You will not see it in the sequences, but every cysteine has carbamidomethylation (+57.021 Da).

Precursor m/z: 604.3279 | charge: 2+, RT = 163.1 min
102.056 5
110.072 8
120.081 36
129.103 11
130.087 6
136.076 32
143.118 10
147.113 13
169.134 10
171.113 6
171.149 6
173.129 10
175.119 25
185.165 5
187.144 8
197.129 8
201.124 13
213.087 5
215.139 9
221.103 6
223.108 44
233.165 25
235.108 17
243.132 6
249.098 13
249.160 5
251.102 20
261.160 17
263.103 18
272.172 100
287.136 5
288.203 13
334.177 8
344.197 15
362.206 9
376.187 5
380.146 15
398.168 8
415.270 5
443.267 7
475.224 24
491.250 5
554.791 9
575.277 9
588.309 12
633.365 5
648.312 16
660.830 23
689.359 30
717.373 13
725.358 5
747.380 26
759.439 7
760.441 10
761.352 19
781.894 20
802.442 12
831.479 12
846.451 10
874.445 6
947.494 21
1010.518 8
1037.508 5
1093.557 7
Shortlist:
* LFTVVAW(kyn)DPR, 85%
Modified residues: oxidation to kynurenine on W7 | Elemental formula: C57H86N14O15 | Calculated mass: 1206.6397 Da | Precursor error: +1.3 ppm | Matched intensity: 34% | Order not shown by the fragments: L1-F2, A6-D8
Peak labels: 120.08: immonium F, 175.12: y1, 233.17: a2, 261.16: b2, 272.17: y2, 344.20: b3-H2O, 362.21: b3, 443.27: b4-H2O, 648.31: y5, 747.38: y6, 846.45: y7, 947.49: y8

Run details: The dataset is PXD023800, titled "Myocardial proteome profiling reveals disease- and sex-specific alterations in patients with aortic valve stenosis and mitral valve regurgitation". Organism: Homo sapiens. Digestion: trypsin. MS/MS fragmentation: HCD.